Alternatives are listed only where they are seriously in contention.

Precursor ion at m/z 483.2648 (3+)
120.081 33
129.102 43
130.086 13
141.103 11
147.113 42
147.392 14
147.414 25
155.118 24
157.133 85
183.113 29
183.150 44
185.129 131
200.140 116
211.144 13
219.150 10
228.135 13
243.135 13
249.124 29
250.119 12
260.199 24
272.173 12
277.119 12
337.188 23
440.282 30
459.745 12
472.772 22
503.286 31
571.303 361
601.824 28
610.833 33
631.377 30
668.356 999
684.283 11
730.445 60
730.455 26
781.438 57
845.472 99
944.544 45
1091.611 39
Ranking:
1. NIEFVDVKNEIK | 0.99
Error: +0.5 ppm
Explained intensity: 26%
Bonds covered: 9 of 11
Annotated peaks: 120.081 = immonium F, 129.102 = y1-H2O, 130.086 = y1-NH3, 147.113 = y1, 200.140 = a2, 228.135 = b2, 243.135 = y4-H2O++, 260.199 = y2, 472.772 = y8++, 503.286 = y4, 601.824 = y10-H2O++, 610.833 = y10++, 631.377 = y5, 730.445 = y6, 845.472 = y7, 944.544 = y8, 1091.611 = y9

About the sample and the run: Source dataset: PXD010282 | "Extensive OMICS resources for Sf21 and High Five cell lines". Organisms in this study: Spodoptera frugiperda and Trichoplusia ni. Experimental condition: strain: High Five; material: cells; extract: tryptic peptides, high pH reversed-phase prefractionated; method: MaxQuant Andromeda peak list, HCD FTMS. Protease for the digest: trypsin. Fragment peaks have been charge-reduced to 1+ wherever their charge could be determined.